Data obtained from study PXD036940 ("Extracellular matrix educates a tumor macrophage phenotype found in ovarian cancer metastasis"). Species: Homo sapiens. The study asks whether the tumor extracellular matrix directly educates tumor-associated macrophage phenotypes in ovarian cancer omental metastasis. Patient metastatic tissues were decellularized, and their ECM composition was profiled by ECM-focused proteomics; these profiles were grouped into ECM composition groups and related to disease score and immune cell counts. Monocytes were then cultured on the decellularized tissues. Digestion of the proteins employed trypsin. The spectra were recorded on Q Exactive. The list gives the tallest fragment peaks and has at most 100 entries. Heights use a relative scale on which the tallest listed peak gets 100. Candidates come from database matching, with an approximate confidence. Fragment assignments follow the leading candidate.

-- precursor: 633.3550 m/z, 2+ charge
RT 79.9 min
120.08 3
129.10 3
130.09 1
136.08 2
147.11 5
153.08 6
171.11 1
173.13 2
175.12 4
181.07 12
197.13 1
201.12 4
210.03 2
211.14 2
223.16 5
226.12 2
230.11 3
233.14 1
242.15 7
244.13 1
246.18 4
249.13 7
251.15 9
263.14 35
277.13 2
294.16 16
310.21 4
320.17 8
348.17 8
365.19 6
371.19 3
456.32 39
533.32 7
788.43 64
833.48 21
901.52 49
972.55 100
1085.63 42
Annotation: [(129.10, "y1-H2O"), (130.09, "y1-NH3"), (147.11, "y1"), (153.08, "a1"), (173.13, "internal-IS-CO"), (181.07, "b1"), (201.12, "internal-IS"), (211.14, "internal-PL"), (246.18, "y2"), (294.16, "b2"), (310.21, "internal-PLV"), (365.19, "b3"), (456.32, "y4"), (788.43, "y7"), (901.52, "y8"), (972.55, "y9"), (1085.63, "y10")]
ID: (carb)-HLAISNMPLVK
Assignment confidence: good, 90%
Chemical formula: C56H96N16O15S; Precursor error: -0.6 ppm; Share of listed intensity explained: 73%; Protein: Endoplasmic reticulum aminopeptidase 1 (ERAP1, Q9NZ08); Stretches of unproven order: S5-M7, P8-L9